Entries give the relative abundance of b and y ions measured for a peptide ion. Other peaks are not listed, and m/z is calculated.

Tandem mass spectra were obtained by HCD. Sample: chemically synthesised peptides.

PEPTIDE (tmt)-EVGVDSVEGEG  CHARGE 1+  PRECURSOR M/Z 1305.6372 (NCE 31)
m/z 359.213 | I 410 | label b1
m/z 458.281 | I 350 | label b2
m/z 515.303 | I 320 | label b3
m/z 614.371 | I 290 | label b4
m/z 729.398 | I 1000 | label b5
m/z 816.430 | I 450 | label b6
m/z 915.498 | I 320 | label b7
m/z 947.432 | I 20 | label y10
m/z 1044.541 | I 370 | label b8
m/z 1101.562 | I 110 | label b9
m/z 1230.605 | I 200 | label b10

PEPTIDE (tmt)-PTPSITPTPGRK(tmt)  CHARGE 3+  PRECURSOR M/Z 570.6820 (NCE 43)
m/z 266.692 | I 32 | label y2++
m/z 327.223 | I 43 | label b1
m/z 343.729 | I 280 | label y4++
m/z 376.276 | I 839 | label y1
m/z 428.271 | I 903 | label b2
m/z 442.779 | I 269 | label y6++
m/z 493.303 | I 118 | label y7++
m/z 525.323 | I 32 | label b3
m/z 549.845 | I 54 | label y8++
m/z 593.361 | I 108 | label y9++
m/z 612.355 | I 1000 | label b4
m/z 641.888 | I 882 | label y10++
m/z 667.885 | I 97 | label b11++
m/z 686.451 | I 312 | label y4
m/z 692.411 | I 129 | label y11++
m/z 725.440 | I 516 | label b5
m/z 787.499 | I 54 | label y5
m/z 826.487 | I 301 | label b6
m/z 884.552 | I 570 | label y6
m/z 985.599 | I 204 | label y7
m/z 1024.588 | I 54 | label b8
m/z 1098.683 | I 54 | label y8
m/z 1185.715 | I 97 | label y9
m/z 1282.768 | I 247 | label y10
m/z 1383.816 | I 54 | label y11

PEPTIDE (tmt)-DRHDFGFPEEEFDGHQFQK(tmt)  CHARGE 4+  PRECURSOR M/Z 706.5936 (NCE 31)
m/z 251.153 | I 20 | label b2++
m/z 319.682 | I 40 | label b3++
m/z 345.197 | I 380 | label b1
m/z 376.276 | I 610 | label y1
m/z 377.196 | I 450 | label b4++
m/z 390.234 | I 30 | label y4++
m/z 450.730 | I 20 | label b5++
m/z 458.764 | I 170 | label y5++
m/z 479.241 | I 90 | label b6++
m/z 487.274 | I 290 | label y6++
m/z 501.298 | I 40 | label b2
m/z 504.334 | I 440 | label y2
m/z 544.788 | I 40 | label y7++
m/z 552.775 | I 200 | label b7++
m/z 573.944 | I 80 | label y12+++
m/z 618.322 | I 80 | label y8++
m/z 638.357 | I 30 | label b3
m/z 651.403 | I 1000 | label y3
m/z 665.823 | I 150 | label b9++
m/z 682.304 | I 270 | label b15+++
m/z 724.991 | I 630 | label b16+++
m/z 730.344 | I 150 | label b10++
m/z 747.365 | I 50 | label y10++
m/z 753.384 | I 100 | label b4
m/z 774.013 | I 140 | label b17+++
m/z 779.461 | I 550 | label y4
m/z 794.865 | I 270 | label b11++
m/z 816.700 | I 40 | label b18+++
m/z 860.412 | I 230 | label y12++
m/z 868.399 | I 100 | label b12++
m/z 925.913 | I 680 | label b13++
m/z 954.424 | I 590 | label b14++
m/z 973.542 | I 50 | label y6
m/z 1022.953 | I 210 | label b15++
m/z 1035.992 | I 100 | label y15++
m/z 1088.569 | I 50 | label y7
m/z 1104.542 | I 120 | label b7

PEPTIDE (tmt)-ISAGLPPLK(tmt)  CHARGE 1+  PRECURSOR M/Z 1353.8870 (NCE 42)
m/z 343.254 | I 310 | label b1
m/z 376.276 | I 370 | label y1
m/z 430.286 | I 400 | label b2
m/z 489.360 | I 110 | label y2
m/z 501.323 | I 420 | label b3
m/z 558.345 | I 1000 | label b4
m/z 586.413 | I 490 | label y3
m/z 671.429 | I 150 | label b5
m/z 683.465 | I 430 | label y4

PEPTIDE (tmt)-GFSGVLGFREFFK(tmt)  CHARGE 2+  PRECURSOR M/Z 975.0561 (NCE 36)
m/z 287.192 | I 630 | label b1
m/z 376.276 | I 1000 | label y1
m/z 434.260 | I 560 | label b2
m/z 521.292 | I 400 | label b3
m/z 523.344 | I 370 | label y2
m/z 551.816 | I 30 | label y6++
m/z 575.832 | I 180 | label b9++
m/z 578.314 | I 620 | label b4
m/z 580.327 | I 60 | label y7++
m/z 636.869 | I 80 | label y8++
m/z 640.353 | I 110 | label b10++
m/z 670.413 | I 460 | label y3
m/z 677.382 | I 980 | label b5
m/z 686.403 | I 30 | label y9++
m/z 713.888 | I 170 | label b11++
m/z 714.914 | I 120 | label y10++
m/z 758.430 | I 90 | label y11++
m/z 787.422 | I 170 | label b12++
m/z 790.466 | I 610 | label b6
m/z 799.455 | I 380 | label y4
m/z 831.964 | I 120 | label y12++
m/z 847.488 | I 340 | label b7
m/z 955.556 | I 130 | label y5
m/z 994.556 | I 210 | label b8
m/z 1102.625 | I 110 | label y6
m/z 1150.657 | I 160 | label b9
m/z 1159.646 | I 480 | label y7
m/z 1272.730 | I 430 | label y8
m/z 1279.700 | I 170 | label b10
m/z 1371.799 | I 90 | label y9
m/z 1426.768 | I 70 | label b11
m/z 1428.820 | I 270 | label y10
m/z 1515.852 | I 340 | label y11
m/z 1573.836 | I 140 | label b12
m/z 1662.921 | I 100 | label y12

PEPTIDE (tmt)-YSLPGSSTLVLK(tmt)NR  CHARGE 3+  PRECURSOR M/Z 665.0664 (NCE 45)
m/z 175.119 | I 320 | label y1
m/z 289.162 | I 90 | label y2
m/z 380.256 | I 20 | label y4++
m/z 393.234 | I 480 | label b1
m/z 429.790 | I 30 | label y5++
m/z 480.266 | I 1000 | label b2
m/z 486.332 | I 20 | label y6++
m/z 536.856 | I 10 | label y7++
m/z 580.372 | I 20 | label y8++
m/z 593.350 | I 900 | label b3
m/z 623.888 | I 20 | label y9++
m/z 646.420 | I 90 | label y3
m/z 652.398 | I 30 | label y10++
m/z 690.402 | I 30 | label b4
m/z 700.925 | I 240 | label y11++
m/z 747.424 | I 230 | label b5
m/z 757.467 | I 20 | label y12++
m/z 759.504 | I 160 | label y4
m/z 834.456 | I 130 | label b6
m/z 858.572 | I 170 | label y5
m/z 921.488 | I 90 | label b7
m/z 971.656 | I 110 | label y6
m/z 1022.536 | I 90 | label b8
m/z 1072.704 | I 70 | label y7
m/z 1135.620 | I 40 | label b9
m/z 1159.736 | I 70 | label y8
m/z 1234.688 | I 20 | label b10
m/z 1303.790 | I 110 | label y10
m/z 1400.842 | I 300 | label y11
m/z 1600.958 | I 20 | label y13

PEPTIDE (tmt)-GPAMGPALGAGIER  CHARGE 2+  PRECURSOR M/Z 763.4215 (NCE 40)
m/z 175.119 | I 1000 | label y1
m/z 287.192 | I 560 | label b1
m/z 304.162 | I 100 | label y2
m/z 384.244 | I 100 | label b2
m/z 417.246 | I 30 | label y3
m/z 455.282 | I 500 | label b3
m/z 474.267 | I 100 | label y4
m/z 586.322 | I 310 | label b4
m/z 602.326 | I 160 | label y6
m/z 643.344 | I 560 | label b5
m/z 715.410 | I 80 | label y7
m/z 740.396 | I 50 | label b6
m/z 786.447 | I 40 | label y8
m/z 811.433 | I 420 | label b7
m/z 883.500 | I 180 | label y9
m/z 924.517 | I 130 | label b8
m/z 940.521 | I 290 | label y10
m/z 981.539 | I 80 | label b9
m/z 1052.576 | I 60 | label b10
m/z 1071.562 | I 120 | label y11
m/z 1109.598 | I 140 | label b11
m/z 1142.599 | I 30 | label y12
m/z 1239.651 | I 150 | label y13

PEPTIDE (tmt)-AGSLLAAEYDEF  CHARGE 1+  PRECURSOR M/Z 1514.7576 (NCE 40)
m/z 166.086 | I 10 | label y1
m/z 301.207 | I 180 | label b1
m/z 358.229 | I 240 | label b2
m/z 445.261 | I 1000 | label b3
m/z 558.345 | I 670 | label b4
m/z 671.429 | I 400 | label b5
m/z 742.466 | I 200 | label b6
m/z 813.503 | I 60 | label b7
m/z 942.546 | I 20 | label b8

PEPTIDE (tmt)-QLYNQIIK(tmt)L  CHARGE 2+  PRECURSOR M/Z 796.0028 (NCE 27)
m/z 358.229 | I 400 | label b1
m/z 471.313 | I 300 | label b2
m/z 489.360 | I 330 | label y2
m/z 602.444 | I 210 | label y3
m/z 634.376 | I 170 | label b3
m/z 715.528 | I 130 | label y4
m/z 730.456 | I 1000 | label b8++
m/z 748.419 | I 100 | label b4
m/z 843.586 | I 90 | label y5
m/z 876.478 | I 130 | label b5
m/z 957.629 | I 150 | label y6
m/z 989.562 | I 190 | label b6
m/z 1102.646 | I 150 | label b7
m/z 1120.693 | I 200 | label y7
m/z 1233.777 | I 190 | label y8

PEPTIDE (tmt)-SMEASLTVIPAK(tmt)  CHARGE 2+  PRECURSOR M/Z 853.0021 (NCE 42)
m/z 317.202 | I 360 | label b1
m/z 376.276 | I 1000 | label y1
m/z 447.313 | I 110 | label y2
m/z 448.243 | I 250 | label b2
m/z 544.366 | I 980 | label y3
m/z 577.285 | I 480 | label b3
m/z 648.322 | I 340 | label b4
m/z 657.450 | I 140 | label y4
m/z 735.354 | I 490 | label b5
m/z 756.518 | I 20 | label y5
m/z 848.439 | I 240 | label b6
m/z 857.566 | I 30 | label y6
m/z 949.486 | I 310 | label b7
m/z 1048.555 | I 70 | label b8
m/z 1161.639 | I 40 | label b9

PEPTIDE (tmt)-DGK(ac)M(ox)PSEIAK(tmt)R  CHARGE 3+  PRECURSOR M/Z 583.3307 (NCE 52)
m/z 175.119 | I 880 | label y1
m/z 266.692 | I 50 | label y2++
m/z 286.666 | I 50 | label b3++
m/z 302.211 | I 60 | label y3++
m/z 345.197 | I 490 | label b1
m/z 358.753 | I 290 | label y4++
m/z 402.219 | I 330 | label b2
m/z 423.274 | I 100 | label y5++
m/z 515.316 | I 190 | label y7++
m/z 532.377 | I 40 | label y2
m/z 572.324 | I 1000 | label b3
m/z 603.414 | I 70 | label y3
m/z 716.498 | I 50 | label y4
m/z 719.360 | I 40 | label b4
m/z 845.541 | I 50 | label y5
m/z 932.573 | I 50 | label y6
m/z 1029.625 | I 150 | label y7

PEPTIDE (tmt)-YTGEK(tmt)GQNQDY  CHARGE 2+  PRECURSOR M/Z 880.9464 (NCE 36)
m/z 393.234 | I 320 | label b1
m/z 494.281 | I 140 | label b2
m/z 519.305 | I 90 | label b5++
m/z 547.816 | I 140 | label b6++
m/z 551.303 | I 60 | label b3
m/z 611.845 | I 220 | label b7++
m/z 668.867 | I 380 | label b8++
m/z 680.345 | I 260 | label b4
m/z 732.896 | I 240 | label b9++
m/z 790.409 | I 1000 | label b10++
m/z 1037.603 | I 100 | label b5
m/z 1081.548 | I 180 | label y7
m/z 1222.683 | I 50 | label b7
m/z 1267.612 | I 190 | label y9
m/z 1368.659 | I 280 | label y10